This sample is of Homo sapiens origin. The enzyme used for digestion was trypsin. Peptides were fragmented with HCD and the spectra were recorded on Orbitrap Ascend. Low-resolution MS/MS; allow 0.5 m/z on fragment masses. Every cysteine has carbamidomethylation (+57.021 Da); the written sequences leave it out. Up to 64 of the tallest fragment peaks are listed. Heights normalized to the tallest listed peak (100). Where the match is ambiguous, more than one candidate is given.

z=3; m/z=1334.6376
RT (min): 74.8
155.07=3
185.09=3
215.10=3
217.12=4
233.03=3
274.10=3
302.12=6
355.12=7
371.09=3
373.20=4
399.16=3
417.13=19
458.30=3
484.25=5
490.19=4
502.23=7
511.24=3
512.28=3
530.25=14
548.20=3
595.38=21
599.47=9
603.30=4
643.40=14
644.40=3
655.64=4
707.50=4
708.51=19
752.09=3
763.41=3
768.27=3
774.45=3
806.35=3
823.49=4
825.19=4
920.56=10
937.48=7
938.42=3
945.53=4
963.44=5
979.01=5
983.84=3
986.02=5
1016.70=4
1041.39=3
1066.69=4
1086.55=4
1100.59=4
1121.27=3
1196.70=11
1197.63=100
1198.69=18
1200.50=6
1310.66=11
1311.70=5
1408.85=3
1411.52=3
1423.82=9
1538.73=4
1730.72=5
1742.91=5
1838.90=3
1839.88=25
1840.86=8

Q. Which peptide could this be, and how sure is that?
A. TLSAISSSTDPTSYDGFGPFMPGFDIIPYNDLPALER(+10.01) (0.99)

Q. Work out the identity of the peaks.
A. y1 (185.09) | b2 (215.10) | a3 (274.10) | b3 (302.12) | b4 (373.20) | a5 (458.30) | y5 (595.38) | y10²⁺ (599.47) | b7-NH3 (643.40) | b7-NH3+i (644.40) | y6 (708.51) | y7-NH3 (806.35) | y7 (823.49) | y16²⁺ (920.56) | y8 (937.48) | y8+i (938.42) | b10-H2O (945.53) | b10 (963.44) | y17²⁺ (986.02) | y9 (1100.59) | y10 (1197.63) | y10+i (1198.69) | y11 (1310.66) | y11+i (1311.70) | b14 (1411.52) | y12 (1423.82) | y13 (1538.73) | b17 (1730.72) | y15 (1742.91) | y16 (1839.88) | y16+i (1840.86)

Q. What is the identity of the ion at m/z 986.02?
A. Ion y17²⁺ is the peak at m/z 986.02: the last 17 residues (MPGFDIIPYNDLPALER), charge 2+.

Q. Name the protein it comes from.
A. Ornithine aminotransferase, mitochondrial (OAT, P04181), residues 181 to 217.

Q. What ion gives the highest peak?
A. Peak m/z 1197.63 -> y10: the last 10 residues (PYNDLPALER), charge 1+.